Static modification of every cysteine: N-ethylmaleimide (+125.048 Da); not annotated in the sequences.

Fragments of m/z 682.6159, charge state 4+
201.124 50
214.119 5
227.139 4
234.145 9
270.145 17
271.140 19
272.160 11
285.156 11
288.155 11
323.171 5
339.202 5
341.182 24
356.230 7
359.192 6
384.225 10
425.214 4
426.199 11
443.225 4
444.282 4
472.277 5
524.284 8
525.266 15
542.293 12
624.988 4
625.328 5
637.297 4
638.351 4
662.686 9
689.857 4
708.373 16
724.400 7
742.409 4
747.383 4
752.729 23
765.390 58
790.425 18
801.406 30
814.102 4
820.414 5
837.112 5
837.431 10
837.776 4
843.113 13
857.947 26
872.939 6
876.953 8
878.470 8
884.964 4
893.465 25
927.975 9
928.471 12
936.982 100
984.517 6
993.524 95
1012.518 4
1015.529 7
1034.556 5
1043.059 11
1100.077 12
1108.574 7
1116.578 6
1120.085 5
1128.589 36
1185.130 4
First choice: SLSALGNVISALADGNKTHIPYRDSK - confident
PTMs: none
Formula: C118H195N35O39
Theoretical neutral mass: 2726.4351 Da
Bonds covered: 17 of 25
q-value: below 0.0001
Observed mass: 2726.434 Da
Order not fixed by the main ion series: S1-L2, A13-D14, G15-K17, P21-D24, S25-K26
Fragment assignments: 201.124 = b2; 214.119 = internal-NV; 234.145 = y2; 270.145 = b3-H2O; 271.140 = internal-GNV; 272.160 = internal-LSA; 285.156 = internal-LGN; 288.155 = b3; 341.182 = b4-H2O; 359.192 = b4; 384.225 = internal-LGNV; 444.282 = a5; 472.277 = b5; 624.988 = y17^3; 625.328 = b7-H2O; 662.686 = y18^3; 708.373 = y12^2; 724.400 = b8-H2O; 742.409 = b8; 747.383 = y6-H2O; 752.729 = y21^3; 765.390 = y6; 790.425 = y22^3; 801.406 = y14^2; 814.102 = y23^3; 843.113 = y24^3; 857.947 = y15^2; 878.470 = y7; 893.465 = y16^2; 927.975 = y17-H2O^2; 928.471 = y17-NH3^2; 936.982 = y17^2; 984.517 = y18-H2O^2; 993.524 = y18^2; 1015.529 = y8; 1043.059 = y19^2; 1100.077 = y20^2; 1116.578 = y9; 1120.085 = y21-NH3^2; 1128.589 = y21^2; 1185.130 = y22^2

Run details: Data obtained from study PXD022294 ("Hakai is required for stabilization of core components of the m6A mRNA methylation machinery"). Derived from Drosophila melanogaster. The sample: strain: S2R+; material: cells; genotype: control knockdown (lacZ dsRNA). The digesting enzyme was trypsin. Acquisition details: instrument Q Exactive Plus, fragmentation HCD.